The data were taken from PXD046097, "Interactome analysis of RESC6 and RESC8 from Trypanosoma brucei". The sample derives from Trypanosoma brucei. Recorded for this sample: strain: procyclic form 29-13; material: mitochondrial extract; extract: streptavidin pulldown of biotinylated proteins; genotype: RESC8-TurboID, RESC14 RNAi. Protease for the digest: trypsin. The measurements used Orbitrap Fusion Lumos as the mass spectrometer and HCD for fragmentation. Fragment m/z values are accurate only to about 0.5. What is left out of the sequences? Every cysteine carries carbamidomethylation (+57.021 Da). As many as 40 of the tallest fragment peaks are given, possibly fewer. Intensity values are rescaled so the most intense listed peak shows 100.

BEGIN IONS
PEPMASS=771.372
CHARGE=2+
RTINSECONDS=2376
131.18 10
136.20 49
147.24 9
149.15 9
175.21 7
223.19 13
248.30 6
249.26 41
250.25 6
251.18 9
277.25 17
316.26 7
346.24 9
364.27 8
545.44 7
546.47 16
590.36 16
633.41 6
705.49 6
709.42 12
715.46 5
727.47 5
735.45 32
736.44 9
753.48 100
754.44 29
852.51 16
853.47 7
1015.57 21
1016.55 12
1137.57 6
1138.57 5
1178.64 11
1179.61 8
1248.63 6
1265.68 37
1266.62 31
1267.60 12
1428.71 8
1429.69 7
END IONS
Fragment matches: 136.20: imm(Y), 249.26: a2, 1265.68: y10, 1266.62: y10 13C, 1015.57: y8, 277.25: b2, 590.36: y5, 852.51: y7, 1016.55: y8 13C, 1178.64: y9, 346.24: b3-H2O, 147.24: y1, 364.27: b3, 1179.61: y9 13C, 1428.71: y11, 853.47: y7 13C, 1429.69: y11 13C, 1248.63: y10-NH3, 248.30: y2, 705.49: y6, 633.41: y10^2+
Assignment: IYSYYFDRDATK [99%]
Mods: none; Formula: C72H100N16O22; Theoretical neutral mass: 1540.7198 Da; Matched intensity: 52%; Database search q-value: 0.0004; Source protein: Uncharacterized protein (Tb10.389.1160, Q388Z1); Protein positions: 489-500; Neutral mass: 1540.729 Da; Order not fixed by the main ion series: R8-A10